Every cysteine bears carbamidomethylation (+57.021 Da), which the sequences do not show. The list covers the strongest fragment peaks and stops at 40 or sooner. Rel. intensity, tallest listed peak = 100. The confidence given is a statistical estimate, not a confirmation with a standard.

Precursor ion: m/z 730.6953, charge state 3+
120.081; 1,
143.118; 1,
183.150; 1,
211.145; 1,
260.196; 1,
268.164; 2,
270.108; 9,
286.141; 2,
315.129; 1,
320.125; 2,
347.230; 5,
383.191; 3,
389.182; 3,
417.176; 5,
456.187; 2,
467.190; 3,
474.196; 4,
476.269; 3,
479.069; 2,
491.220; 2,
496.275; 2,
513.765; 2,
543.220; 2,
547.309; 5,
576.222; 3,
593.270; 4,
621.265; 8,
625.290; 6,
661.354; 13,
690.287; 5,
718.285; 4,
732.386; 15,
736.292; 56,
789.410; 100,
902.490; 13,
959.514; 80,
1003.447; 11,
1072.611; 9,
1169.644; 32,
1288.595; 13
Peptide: GDLPGDFGFDPLGLGANAESLK [very strong]
PTMs: none
Formula: C98H148N24O33
Calculated mass: 2189.0641 Da
Precursor error: +0.0 ppm
Protein match: Chlorophyll a-b binding protein, chloroplastic (LhcI-5, Q75VY6)
Residues: 44-65
Order taken from the database: G1-L3, G5-D10, L21-K22
Fragment annotation: 120.081 immonium F | 183.150 int LP-CO | 211.145 int LP | 260.196 y2 | 268.164 int LPG | 270.108 int PGD | 286.141 b3 | 315.129 int NAE | 320.125 int GDF | 347.230 y3 | 383.191 b4 | 417.176 int PGDF | 467.190 int DFGF | 474.196 int PGDFG | 476.269 y4 | 547.309 y5 | 621.265 int PGDFGF | 661.354 y6 | 732.386 y7 | 789.410 y8 | 902.490 y9 | 959.514 y10 | 1072.611 y11 | 1169.644 y12 | 1288.595 b13

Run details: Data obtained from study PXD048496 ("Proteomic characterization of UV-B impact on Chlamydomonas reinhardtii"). The sample under study is from Chlamydomonas reinhardtii. Experimental condition: material: cells, membrane-enriched pellet; treatment: UV-B; time: 16 h; medium: High Salt Medium. For digestion, trypsin was used. Analysis was carried out on Q Exactive HF.